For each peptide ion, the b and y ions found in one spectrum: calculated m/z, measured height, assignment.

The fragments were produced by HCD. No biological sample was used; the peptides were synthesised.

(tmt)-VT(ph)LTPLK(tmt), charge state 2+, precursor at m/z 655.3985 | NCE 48
BEGIN PEAKS
329.239; I=48.0 b1
376.276; I=100.0 y1
489.360; I=15.0 y2
586.413; I=87.0 y3
687.460; I=15.0 y4
800.544; I=3.0 y5
END PEAKS

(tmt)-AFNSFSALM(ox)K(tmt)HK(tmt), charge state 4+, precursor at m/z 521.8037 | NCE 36
BEGIN PEAKS
257.171; I=11.3 y2²⁺
290.869; I=3.1 y3³⁺
301.207; I=16.5 b1
339.881; I=3.1 y4³⁺
376.276; I=28.9 y1
377.576; I=6.2 y5³⁺
401.255; I=3.1 y6³⁺
430.265; I=6.2 y7³⁺
435.800; I=30.9 y3²⁺
448.276; I=33.0 b2
479.288; I=2.1 y8³⁺
508.299; I=4.1 y9³⁺
509.318; I=27.8 y4²⁺
513.335; I=27.8 y2
562.319; I=61.9 b3
565.860; I=23.7 y5²⁺
601.378; I=21.7 y6²⁺
644.894; I=46.4 y7²⁺
649.351; I=100.0 b4
718.428; I=7.2 y8²⁺
761.944; I=2.1 y9²⁺
796.419; I=14.4 b5
870.593; I=1.0 y3
883.451; I=15.5 b6
954.488; I=13.4 b7
END PEAKS

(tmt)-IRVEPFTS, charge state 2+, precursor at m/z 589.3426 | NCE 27
BEGIN PEAKS
106.050; I=2.0 y1
207.098; I=32.0 y2
354.166; I=4.0 y3
364.237; I=75.0 b4²⁺
412.763; I=11.0 b5²⁺
451.219; I=21.0 y4
486.297; I=37.0 b6²⁺
499.355; I=3.0 b2
536.821; I=100.0 b7²⁺
598.424; I=5.0 b3
727.466; I=22.0 b4
971.588; I=17.0 b6
END PEAKS

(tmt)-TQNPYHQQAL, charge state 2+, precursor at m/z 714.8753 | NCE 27
BEGIN PEAKS
331.198; I=3.7 y3
459.256; I=11.1 y4
485.751; I=14.8 b6²⁺
549.780; I=51.9 b7²⁺
573.319; I=14.8 b3
596.315; I=11.1 y5
613.809; I=92.6 b8²⁺
649.328; I=100.0 b9²⁺
833.435; I=18.5 b5
856.431; I=3.7 y7
970.494; I=22.2 b6
1098.533; I=7.4 y9
END PEAKS

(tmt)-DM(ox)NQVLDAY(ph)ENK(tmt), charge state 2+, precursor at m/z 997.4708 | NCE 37
BEGIN PEAKS
345.197; I=100.0 b1
376.276; I=73.0 y1
490.319; I=66.0 y2
492.233; I=12.0 b2
606.275; I=13.0 b3
619.361; I=34.0 y3
734.334; I=27.0 b4
833.402; I=19.0 b5
862.391; I=16.0 y4
933.428; I=68.0 y5
946.487; I=8.0 b6
1048.455; I=29.0 y6
1061.513; I=15.0 b7
1132.551; I=2.0 b8
1161.539; I=30.0 y7
1260.607; I=12.0 y8
1502.709; I=2.0 y10
END PEAKS

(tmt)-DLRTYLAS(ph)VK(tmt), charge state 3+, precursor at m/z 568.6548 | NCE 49
BEGIN PEAKS
307.695; I=13.0 b3²⁺
345.197; I=79.0 b1
358.219; I=8.0 b4²⁺
376.276; I=100.0 y1
439.750; I=14.0 b5²⁺
458.281; I=26.0 b2
475.344; I=14.0 y2
496.292; I=9.0 b6²⁺
531.811; I=3.0 b7²⁺
614.382; I=4.0 b3
680.384; I=11.0 y9²⁺
END PEAKS

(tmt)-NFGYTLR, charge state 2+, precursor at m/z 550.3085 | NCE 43
BEGIN PEAKS
175.119; I=100.0 y1
288.203; I=11.0 y2
344.213; I=48.0 b1
389.251; I=5.0 y3
491.282; I=26.0 b2
548.303; I=71.0 b3
552.314; I=4.0 y4
609.336; I=8.0 y5
711.366; I=39.0 b4
756.404; I=10.0 y6
812.414; I=15.0 b5
END PEAKS

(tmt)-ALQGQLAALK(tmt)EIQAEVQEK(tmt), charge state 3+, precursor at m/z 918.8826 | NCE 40
BEGIN PEAKS
301.207; I=64.0 b1
376.276; I=100.0 y1
414.291; I=44.0 b2
505.318; I=27.0 y2
542.350; I=31.0 b3
599.371; I=11.0 b4
633.377; I=28.0 y3
726.969; I=12.0 b10²⁺
727.430; I=37.0 b5
732.445; I=28.0 y4
791.490; I=27.0 b11²⁺
840.514; I=23.0 b6
848.032; I=9.0 b12²⁺
887.030; I=11.0 y11²⁺
911.551; I=31.0 b7
912.061; I=14.0 b13²⁺
932.525; I=17.0 y6
947.580; I=13.0 b14²⁺
982.588; I=25.0 b8
1012.101; I=9.0 b15²⁺
1014.609; I=10.0 y14²⁺
1060.584; I=23.0 y7
1095.672; I=13.0 b9
1302.710; I=11.0 y9
END PEAKS

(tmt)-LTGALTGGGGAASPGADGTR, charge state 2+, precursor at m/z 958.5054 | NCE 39
BEGIN PEAKS
175.119; I=30.0 y1
333.188; I=100.0 y3
343.254; I=37.0 b1
444.302; I=17.0 b2
448.215; I=4.0 y4
501.323; I=23.0 b3
572.361; I=37.0 b4
673.326; I=17.0 y7
685.445; I=24.0 b5
760.358; I=4.0 y8
786.492; I=10.0 b6
843.514; I=4.0 b7
1014.578; I=7.0 b10
1073.497; I=6.0 y13
1085.615; I=6.0 b11
1130.518; I=12.0 y14
1156.652; I=7.0 b12
1231.566; I=14.0 y15
1243.684; I=6.0 b13
1344.650; I=7.0 y16
1472.709; I=8.0 y18
1573.756; I=7.0 y19
1583.823; I=5.0 b17
END PEAKS

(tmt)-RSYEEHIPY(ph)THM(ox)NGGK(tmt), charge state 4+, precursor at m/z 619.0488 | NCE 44
BEGIN PEAKS
193.639; I=2.0 b1²⁺
237.155; I=4.0 b2²⁺
318.687; I=2.0 b3²⁺
376.202; I=2.0 y5²⁺
376.276; I=19.0 y1
383.208; I=16.0 b4²⁺
386.271; I=5.0 b1
433.297; I=16.0 y2
447.730; I=60.0 b5²⁺
473.303; I=2.0 b2
490.319; I=37.0 y3
495.255; I=3.0 y7²⁺
495.564; I=1.0 b9³⁺
516.259; I=100.0 b6²⁺
572.801; I=30.0 b7²⁺
604.362; I=38.0 y4
621.327; I=4.0 b8²⁺
636.367; I=2.0 b3
665.297; I=3.0 y9²⁺
742.842; I=4.0 b9²⁺
751.397; I=3.0 y5
765.409; I=8.0 b4
894.452; I=20.0 b5
1031.511; I=10.0 b6
1144.595; I=6.0 b7
END PEAKS

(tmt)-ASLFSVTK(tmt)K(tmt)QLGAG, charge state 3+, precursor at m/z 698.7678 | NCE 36
BEGIN PEAKS
301.207; I=83.3 b1
388.239; I=66.7 b2
501.323; I=66.7 b3
580.382; I=16.7 y7²⁺
630.906; I=50.0 y8²⁺
646.903; I=33.3 b8²⁺
648.392; I=66.7 b4
680.440; I=33.3 y9²⁺
723.956; I=50.0 y10²⁺
735.424; I=50.0 b5
797.490; I=66.7 y11²⁺
802.498; I=50.0 y6
834.492; I=33.3 b6
854.032; I=33.3 y12²⁺
897.548; I=100.0 y13²⁺
END PEAKS

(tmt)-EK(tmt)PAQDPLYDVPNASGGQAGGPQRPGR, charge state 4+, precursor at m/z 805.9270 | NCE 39
BEGIN PEAKS
175.119; I=10.0 y1
232.140; I=1.0 y2
329.193; I=23.0 y3
358.739; I=11.0 b2²⁺
359.213; I=10.0 b1
407.265; I=3.0 b3²⁺
412.728; I=2.0 y8²⁺
442.784; I=8.0 b4²⁺
448.246; I=2.0 y9²⁺
485.294; I=1.0 y4
506.813; I=13.0 b5²⁺
540.786; I=1.0 y11²⁺
564.327; I=100.0 b6²⁺
569.297; I=4.0 y12²⁺
612.853; I=10.0 b7²⁺
613.353; I=7.0 y5
648.332; I=5.0 y14²⁺
669.395; I=15.0 b8²⁺
705.353; I=6.0 y15²⁺
716.471; I=10.0 b2
750.927; I=2.0 b9²⁺
753.880; I=34.0 y16²⁺
767.427; I=2.0 y7
803.414; I=30.0 y17²⁺
808.440; I=31.0 b10²⁺
813.523; I=1.0 b3
824.449; I=2.0 y8
857.974; I=2.0 b11²⁺
860.927; I=4.0 y18²⁺
884.561; I=3.0 b4
895.486; I=2.0 y9
942.459; I=6.0 y19²⁺
999.001; I=2.0 y20²⁺
1012.619; I=4.0 b5
1047.527; I=16.0 y21²⁺
1080.566; I=1.0 y11
1127.646; I=12.0 b6
1137.587; I=2.0 y12
1224.619; I=2.0 y13
1506.752; I=3.0 y16
1615.873; I=2.0 b10
END PEAKS